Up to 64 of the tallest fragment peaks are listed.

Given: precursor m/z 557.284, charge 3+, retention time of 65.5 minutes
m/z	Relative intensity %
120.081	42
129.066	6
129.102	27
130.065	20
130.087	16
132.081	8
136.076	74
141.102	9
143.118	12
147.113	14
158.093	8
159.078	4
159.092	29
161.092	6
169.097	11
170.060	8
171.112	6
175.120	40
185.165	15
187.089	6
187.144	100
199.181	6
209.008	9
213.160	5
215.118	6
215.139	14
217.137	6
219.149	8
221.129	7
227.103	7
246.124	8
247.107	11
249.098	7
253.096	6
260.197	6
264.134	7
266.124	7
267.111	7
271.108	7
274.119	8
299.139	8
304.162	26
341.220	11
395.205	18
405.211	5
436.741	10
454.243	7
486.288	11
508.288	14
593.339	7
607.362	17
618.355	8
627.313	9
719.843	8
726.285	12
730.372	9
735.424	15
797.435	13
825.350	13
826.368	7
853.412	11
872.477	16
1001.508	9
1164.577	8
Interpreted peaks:
imm(Y)	136.076
y1-NH3	158.093
y1	175.120
a2	187.144
b2	215.139
internal QVI	341.220
y3	395.205
y7^2	436.741
y4	508.288
y5	607.362
y11-NH3^2	719.843
y6	735.424
y7	872.477
y8	1001.508
y9	1164.577
Proposed peptide: TLQYYEHQVIGYR
Assignment confidence: very high
Theoretical neutral mass: 1668.8260 Da; Intensity explained: 41%; Source protein: guanylate cyclase (GUCY1A2, A0ABI7XTN8); Location: 117-129; Precursor neutral mass: 1668.830 Da

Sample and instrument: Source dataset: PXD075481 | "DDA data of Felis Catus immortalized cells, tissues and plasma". Organism(s): Felis catus. Conditions of this sample: material: brain tissue; health: healthy. Proteolysis: trypsin. Which instrument and fragmentation? Q Exactive HF and HCD.